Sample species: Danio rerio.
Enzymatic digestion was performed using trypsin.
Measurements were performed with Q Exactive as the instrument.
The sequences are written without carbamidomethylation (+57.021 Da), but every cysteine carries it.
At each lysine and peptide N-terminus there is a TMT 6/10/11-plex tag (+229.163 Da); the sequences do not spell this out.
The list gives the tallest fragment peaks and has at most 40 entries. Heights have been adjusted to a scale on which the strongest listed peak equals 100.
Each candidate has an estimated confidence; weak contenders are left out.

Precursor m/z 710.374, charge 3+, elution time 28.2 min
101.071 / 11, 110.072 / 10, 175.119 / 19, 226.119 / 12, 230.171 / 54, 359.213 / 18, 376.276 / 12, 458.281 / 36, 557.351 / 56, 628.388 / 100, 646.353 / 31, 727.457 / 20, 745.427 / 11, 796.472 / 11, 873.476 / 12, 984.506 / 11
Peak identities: 175.119 = y1 +R | 646.353 = y5 | 745.427 = y6 +V | 873.476 = y7 +Q | 359.213 = b1 +E | 458.281 = b2 +V | 557.351 = b3 +V | 628.388 = b4 +A | 727.457 = b5 +V | 984.506 = y8-NH3 | 796.472 = b6-H2O | 226.119 = int PQ | 101.071 = Imm-Q | 230.171 = cleaved tag
Possible sequences: {"EVVAVSCGPQQVQETIR": 0.99}
Theoretical neutral mass: 2128.1149 Da
Share of listed intensity explained: 95%
Bonds covered: 9 of 16
Protein match: Electron transfer flavoprotein subunit beta (etfb, Q7ZV76)
Protein's organism: Danio rerio
Observed mass: 2128.100 Da
Residues the ladder does not order: S6-Q10, Q13-I16